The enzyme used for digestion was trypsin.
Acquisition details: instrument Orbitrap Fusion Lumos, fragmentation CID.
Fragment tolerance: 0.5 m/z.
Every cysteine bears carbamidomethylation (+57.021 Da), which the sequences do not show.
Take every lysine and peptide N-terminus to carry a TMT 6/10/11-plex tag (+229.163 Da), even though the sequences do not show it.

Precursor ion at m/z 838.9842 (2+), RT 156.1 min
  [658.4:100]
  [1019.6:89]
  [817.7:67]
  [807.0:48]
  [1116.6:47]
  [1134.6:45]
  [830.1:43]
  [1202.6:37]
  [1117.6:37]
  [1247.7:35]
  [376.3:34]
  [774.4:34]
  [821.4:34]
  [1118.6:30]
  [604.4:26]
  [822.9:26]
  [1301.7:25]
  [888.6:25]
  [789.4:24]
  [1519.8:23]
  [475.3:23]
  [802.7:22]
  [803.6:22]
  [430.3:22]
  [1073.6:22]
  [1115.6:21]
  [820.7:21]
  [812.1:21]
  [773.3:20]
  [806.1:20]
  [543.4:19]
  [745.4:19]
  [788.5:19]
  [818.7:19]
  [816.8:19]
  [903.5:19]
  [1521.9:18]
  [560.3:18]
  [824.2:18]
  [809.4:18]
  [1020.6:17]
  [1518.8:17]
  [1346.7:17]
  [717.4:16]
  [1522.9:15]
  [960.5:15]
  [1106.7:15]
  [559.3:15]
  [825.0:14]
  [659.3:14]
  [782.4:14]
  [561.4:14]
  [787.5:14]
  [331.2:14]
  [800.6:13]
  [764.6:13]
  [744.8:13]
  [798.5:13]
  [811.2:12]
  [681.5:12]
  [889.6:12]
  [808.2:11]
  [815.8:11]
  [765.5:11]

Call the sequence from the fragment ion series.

Given a precursor m/z of 838.9842 and a charge of 2+, the neutral mass equals 1675.954 Da.

The y-ion series, read from the C-terminus, with a start of 19.018 (water plus a proton):
y1 376.3: +357.3 = K(+229.16)
y2 475.3: +99.0 = V
y3 604.4: +129.1 = E
y4 717.4: +113.0 = L/I
y5 774.4: +57.0 = G
y6 888.6: +114.2 = N
y7 1019.6: +131.0 = M
y8 1134.6: +115.0 = D
y9 1247.7: +113.1 = L/I
y10 1346.7: +99.0 = V
Last y ion to MH+: 330.3 = T with the terminal +229.16

b ions read from the N-terminal end; the starting point is a proton (1.007):
b1 331.2: +330.2 = T with the terminal +229.16
b2 430.3: +99.1 = V
b3 543.4: +113.1 = L/I
b4 658.4: +115.0 = D
b5 789.4: +131.0 = M
b6 903.5: +114.1 = N
b7 960.5: +57.0 = G
b8 1073.6: +113.1 = L/I
b9 1202.6: +129.0 = E
b10 1301.7: +99.1 = V
Gap between the last b ion and the whole peptide (MH+, less water): 357.3 = K(+229.16)

With a calculated mass of 1675.958 Da, TVIDMNGIEVK is the matched peptide. The ladders do not distinguish L from I.

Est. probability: 99%
Marked peaks:
m/z 658.4: b4
m/z 1019.6: y7
m/z 1134.6: y8
m/z 830.1: prec-H2O++
m/z 1202.6: b9
m/z 1247.7: y9
m/z 376.3: y1
m/z 774.4: y5
m/z 604.4: y3
m/z 1301.7: b10
m/z 888.6: y6
m/z 789.4: b5
m/z 475.3: y2
m/z 430.3: b2
m/z 1073.6: b8
m/z 543.4: b3
m/z 903.5: b6
m/z 1020.6: y7 isotope
m/z 1346.7: y10
m/z 717.4: y4
m/z 960.5: b7
m/z 659.3: b4 isotope
m/z 331.2: b1
m/z 889.6: y6 isotope